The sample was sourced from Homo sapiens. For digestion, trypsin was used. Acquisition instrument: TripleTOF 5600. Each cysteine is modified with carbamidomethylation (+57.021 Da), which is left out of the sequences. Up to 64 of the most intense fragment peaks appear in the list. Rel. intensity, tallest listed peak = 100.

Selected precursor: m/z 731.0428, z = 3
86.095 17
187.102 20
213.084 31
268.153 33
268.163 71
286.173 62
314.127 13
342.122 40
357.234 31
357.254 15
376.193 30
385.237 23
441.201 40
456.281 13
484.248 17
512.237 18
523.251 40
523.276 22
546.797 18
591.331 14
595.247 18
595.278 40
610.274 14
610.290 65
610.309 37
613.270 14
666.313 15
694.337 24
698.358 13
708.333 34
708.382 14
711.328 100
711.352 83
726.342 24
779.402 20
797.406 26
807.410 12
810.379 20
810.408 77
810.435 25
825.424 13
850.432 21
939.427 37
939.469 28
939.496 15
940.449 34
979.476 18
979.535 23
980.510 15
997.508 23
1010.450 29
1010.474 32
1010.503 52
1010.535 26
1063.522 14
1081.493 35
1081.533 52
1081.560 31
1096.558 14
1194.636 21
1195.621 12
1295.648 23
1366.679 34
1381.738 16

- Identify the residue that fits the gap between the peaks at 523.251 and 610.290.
  The spacing of 87.039 matches serine (S), whose residue mass is 87.032.

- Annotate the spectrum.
  y3 at 376.193 | y4 at 523.251 | y5 at 610.290 | y6 at 711.352 | y7 at 810.408 | y8 at 939.469 | y9 at 1010.503 | y10 at 1081.533 | y12 at 1295.648 | y13 at 1366.679 | b3 at 286.173 | b4 at 385.237 | b8 at 825.424 | b10 at 997.508 | b14 at 1381.738 | y10-H2O at 1063.522 | b3-H2O at 268.163 | b8-H2O at 807.410 | Imm-L/I at 86.095

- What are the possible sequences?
  VSVVPDEVATIAAEVTSFSNR (prob. 99%)

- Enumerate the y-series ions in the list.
  y3, y4, y5, y6, y7, y8, y9, y10, y12 and y13.

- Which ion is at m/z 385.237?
  Assignment for m/z 385.237: b4, i.e. the first 4 residues (VSVV), charge 1+.

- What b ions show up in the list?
  b3, b4, b8, b10 and b14.

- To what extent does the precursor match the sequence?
  Referenced to the computed m/z of 731.0462, the error is -4.7 ppm.